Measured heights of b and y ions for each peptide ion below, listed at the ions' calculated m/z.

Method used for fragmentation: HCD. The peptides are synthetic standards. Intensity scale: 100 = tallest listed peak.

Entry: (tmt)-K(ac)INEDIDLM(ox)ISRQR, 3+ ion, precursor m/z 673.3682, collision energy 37
175.12 67 [y1]
200.64 2 [b1++]
230.14 11 [y3++]
273.66 8 [y4++]
303.18 21 [y2]
314.21 12 [b3++]
330.20 20 [y5++]
378.73 23 [b4++]
400.28 100 [b1]
403.72 2 [y6++]
436.24 18 [b5++]
459.28 3 [y3]
460.26 44 [y7++]
492.78 3 [b6++]
513.36 51 [b2]
517.77 1 [y8++]
546.31 9 [y4]
550.30 3 [b7++]
574.32 13 [y9++]
606.84 1 [b8++]
627.40 31 [b3]
631.83 1 [y10++]
659.39 8 [y5]
753.37 1 [y12++]
756.45 19 [b4]
809.91 1 [y13++]
858.46 2 [b12++]
871.47 89 [b5]
919.51 2 [y7]
922.49 3 [b13++]
984.56 8 [b6]
1099.58 54 [b7]
1212.67 3 [b8]

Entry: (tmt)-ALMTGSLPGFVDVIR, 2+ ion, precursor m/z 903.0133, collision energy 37
175.12 15 [y1]
288.20 3 [y2]
301.21 21 [b1]
387.27 21 [y3]
414.29 18 [b2]
502.30 2 [y4]
545.33 11 [b3]
646.38 5 [b4]
703.40 4 [b5]
748.44 1 [y6]
790.43 15 [b6]
805.46 1 [y7]
902.51 13 [y8]
903.52 100 [b7]
1015.59 2 [y9]
1057.59 2 [b9]
1102.63 2 [y10]
1159.65 7 [y11]
1204.66 1 [b10]
1260.69 8 [y12]
1391.74 7 [y13]
1418.76 3 [b12]
1504.82 5 [y14]
1630.91 1 [b14]

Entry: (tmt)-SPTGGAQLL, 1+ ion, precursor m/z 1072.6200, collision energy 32
132.10 2 [y1]
245.19 2 [y2]
317.20 73 [b1]
373.24 2 [y3]
515.30 27 [b3]
558.32 1 [y6]
572.32 19 [b4]
629.35 34 [b5]
659.37 1 [y7]
700.38 53 [b6]
756.43 53 [y8]
828.44 100 [b7]
941.53 59 [b8]

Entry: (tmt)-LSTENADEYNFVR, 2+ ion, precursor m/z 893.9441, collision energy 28
175.12 34 [y1]
343.25 31 [b1]
421.26 6 [y3]
430.29 18 [b2]
531.33 10 [b3]
660.38 22 [b4]
698.36 25 [y5]
774.42 11 [b5]
827.40 100 [y6]
845.46 15 [b6]
942.43 8 [y7]
960.48 77 [b7]
1013.47 5 [y8]
1089.53 32 [b8]
1127.51 18 [y9]
1252.59 7 [b9]
1256.55 8 [y10]
1357.60 11 [y11]
1366.63 13 [b10]
1444.63 24 [y12]
1513.70 8 [b11]
1612.77 8 [b12]

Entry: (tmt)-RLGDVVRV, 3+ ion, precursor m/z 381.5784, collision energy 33
118.09 4 [y1]
187.13 2 [y3++]
193.64 16 [b1++]
236.67 2 [y4++]
274.19 20 [y2]
278.69 3 [b3++]
336.21 100 [b4++]
373.26 48 [y3]
385.74 28 [b5++]
435.27 15 [b6++]
472.32 19 [y4]
587.35 4 [y5]
644.37 5 [y6]
671.40 2 [b4]
757.46 2 [y7]
770.47 2 [b5]

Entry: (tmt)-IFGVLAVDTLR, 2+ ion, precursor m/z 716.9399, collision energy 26
343.25 67 [b1]
389.25 100 [y3]
1044.63 67 [b8]
1090.63 67 [y10]

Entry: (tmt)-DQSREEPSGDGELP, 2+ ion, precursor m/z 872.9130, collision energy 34
116.07 16 [y1]
229.15 6 [y2]
345.20 22 [b1]
473.26 3 [b2]
536.27 1 [b7++]
579.78 2 [b8++]
608.29 2 [b9++]
665.81 63 [b10++]
694.32 9 [b11++]
716.39 2 [b4]
758.84 100 [b12++]
771.35 1 [y8]
815.38 35 [b13++]
845.43 2 [b5]
974.47 6 [b6]
1330.61 6 [b10]
1400.63 2 [y13]
1516.67 7 [b12]

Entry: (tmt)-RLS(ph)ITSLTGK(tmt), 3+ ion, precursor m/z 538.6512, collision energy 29
193.64 5 [b1++]
250.18 3 [b2++]
267.68 5 [y3++]
333.68 22 [b3++]
376.28 19 [y1]
418.26 2 [y6++]
433.30 65 [y2]
440.75 19 [b5++]
484.26 6 [b6++]
534.34 100 [y3]
540.80 7 [b7++]
591.33 4 [b8++]
647.43 29 [y4]
734.46 45 [y5]
835.51 26 [y6]
948.59 7 [y7]

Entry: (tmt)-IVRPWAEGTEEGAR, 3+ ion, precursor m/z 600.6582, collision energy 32
175.12 56 [y1]
299.72 36 [b3++]
303.18 66 [y3]
343.25 16 [b1]
432.22 49 [y4]
441.28 6 [b5++]
442.32 9 [b2]
476.80 12 [b6++]
541.32 33 [b7++]
561.26 9 [y5]
569.83 9 [b8++]
601.78 6 [y11++]
620.36 18 [b9++]
662.31 7 [y6]
684.88 74 [b10++]
719.33 54 [y7]
729.36 19 [y13++]
749.40 100 [b11++]
777.91 83 [b12++]
813.43 43 [b13++]
848.37 38 [y8]
919.41 34 [y9]
1202.54 21 [y11]

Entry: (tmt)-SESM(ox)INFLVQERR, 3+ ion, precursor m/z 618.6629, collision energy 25
166.11 100 [y2++]
175.12 31 [y1]
294.66 2 [y4++]
317.20 4 [b1]
331.22 9 [y2]
344.20 4 [y5++]
400.74 4 [y6++]
446.24 6 [b2]
460.26 2 [y3]
474.27 6 [y7++]
531.30 6 [y8++]
533.28 7 [b3]
587.84 4 [y9++]
588.32 15 [y4]

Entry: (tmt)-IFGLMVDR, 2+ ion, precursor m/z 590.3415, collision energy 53
175.12 100 [y1]
290.15 6 [y2]
343.25 37 [b1]
389.21 4 [y3]
490.32 18 [b2]
520.25 2 [y4]
547.34 49 [b3]
660.43 11 [b4]
690.36 2 [y6]
837.43 1 [y7]

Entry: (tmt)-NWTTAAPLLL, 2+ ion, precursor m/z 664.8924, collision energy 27
245.19 20 [y2]
455.32 31 [y4]
526.36 3 [y5]
530.29 2 [b2]
631.34 2 [b3]
732.39 4 [b4]
803.42 18 [b5]
874.46 100 [b6]
1084.60 39 [b8]
1197.68 2 [b9]